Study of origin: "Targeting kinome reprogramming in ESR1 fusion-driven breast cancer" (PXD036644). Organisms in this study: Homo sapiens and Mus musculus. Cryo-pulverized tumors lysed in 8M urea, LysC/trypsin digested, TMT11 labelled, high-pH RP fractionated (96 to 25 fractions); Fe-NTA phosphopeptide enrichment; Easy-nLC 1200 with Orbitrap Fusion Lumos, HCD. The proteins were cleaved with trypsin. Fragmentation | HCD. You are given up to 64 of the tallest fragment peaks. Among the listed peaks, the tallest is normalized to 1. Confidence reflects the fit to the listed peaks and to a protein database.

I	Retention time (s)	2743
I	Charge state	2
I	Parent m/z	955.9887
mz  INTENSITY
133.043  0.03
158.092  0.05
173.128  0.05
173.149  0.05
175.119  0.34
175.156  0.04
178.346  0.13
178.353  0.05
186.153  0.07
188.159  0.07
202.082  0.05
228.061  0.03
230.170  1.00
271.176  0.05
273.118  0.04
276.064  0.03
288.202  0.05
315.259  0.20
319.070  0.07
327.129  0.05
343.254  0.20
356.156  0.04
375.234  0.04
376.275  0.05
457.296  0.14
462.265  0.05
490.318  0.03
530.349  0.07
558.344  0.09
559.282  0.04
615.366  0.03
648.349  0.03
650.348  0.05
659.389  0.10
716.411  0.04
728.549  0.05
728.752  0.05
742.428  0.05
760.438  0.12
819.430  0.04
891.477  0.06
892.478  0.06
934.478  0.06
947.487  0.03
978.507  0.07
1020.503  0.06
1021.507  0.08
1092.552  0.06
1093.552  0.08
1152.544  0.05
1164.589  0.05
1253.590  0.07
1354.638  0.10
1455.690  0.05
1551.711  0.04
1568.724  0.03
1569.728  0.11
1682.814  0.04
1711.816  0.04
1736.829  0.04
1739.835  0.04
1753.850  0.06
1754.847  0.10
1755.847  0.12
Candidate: (+229.16)-LNTTTMSNATANSSIR
Conf.: 0.99
Modifications: a TMT 6/10/11-plex tag on the N-terminus
Molecular formula: C74[13C]4H136N23[15N]O29S
Calculated monoisotopic mass: 1909.9730 Da
Mass error: -5.3 ppm
Share of listed intensity explained: 58%
Bond coverage: 12 of 15
Protein match: Protein regulator of cytokinesis 1 (PRC1, O43663)
Precursor neutral mass: 1909.963 Da
Explained peaks: 158.092 y1-NH3, 175.119 y1, 230.170 intact tag, 271.176 y2-NH3, 273.118 internal-SNA, 288.202 y2, 315.259 a1, 343.254 b1, 375.234 y3, 457.296 b2, 462.265 y4, 530.349 a3, 558.344 b3, 559.282 y5-NH3, 659.389 b4, 742.428 b5-H2O, 760.438 b5, 819.430 y8, 891.477 b6, 978.507 b7, 1020.503 y10, 1092.552 b8, 1093.552 b8 iso1, 1551.711 y15-NH3, 1568.724 y15